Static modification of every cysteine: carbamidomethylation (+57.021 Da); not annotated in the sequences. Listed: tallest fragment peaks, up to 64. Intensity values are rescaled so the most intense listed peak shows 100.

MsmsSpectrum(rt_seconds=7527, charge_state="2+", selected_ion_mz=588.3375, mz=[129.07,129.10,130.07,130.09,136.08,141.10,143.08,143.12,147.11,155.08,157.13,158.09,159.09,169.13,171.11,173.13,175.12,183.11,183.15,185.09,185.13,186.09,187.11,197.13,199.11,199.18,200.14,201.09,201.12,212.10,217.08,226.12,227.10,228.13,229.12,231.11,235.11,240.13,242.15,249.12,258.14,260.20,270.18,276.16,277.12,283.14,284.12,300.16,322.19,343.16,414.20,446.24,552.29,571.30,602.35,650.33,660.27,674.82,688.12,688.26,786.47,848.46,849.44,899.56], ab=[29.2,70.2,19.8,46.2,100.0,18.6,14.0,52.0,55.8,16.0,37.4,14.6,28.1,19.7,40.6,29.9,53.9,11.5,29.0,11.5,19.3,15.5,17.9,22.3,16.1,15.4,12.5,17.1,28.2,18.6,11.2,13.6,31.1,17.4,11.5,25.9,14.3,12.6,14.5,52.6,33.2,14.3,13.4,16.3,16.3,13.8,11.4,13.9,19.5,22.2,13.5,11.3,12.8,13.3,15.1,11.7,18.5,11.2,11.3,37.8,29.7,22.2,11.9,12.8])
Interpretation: EFIALNDLLK (confidence 95%)
Theoretical neutral mass: 1174.6598 Da
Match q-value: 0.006
Source protein: RNA-binding protein (ybcJ, Q1LQ73)
Species: Cupriavidus metallidurans
Fragment ions:
y1	147.11
y2	260.20
y5	602.35
y7	786.47
y8	899.56
b2	277.12
y1-H2O	129.10
y1-NH3	130.09
a2	249.12

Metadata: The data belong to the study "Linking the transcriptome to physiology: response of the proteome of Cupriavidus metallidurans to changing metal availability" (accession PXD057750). Sampled organism(s): Cupriavidus metallidurans CH34. Recorded for this sample: medium: Tris-buffered mineral salt medium with sodium gluconate. Enzyme: trypsin. Acquired on Orbitrap Exploris 480 with HCD.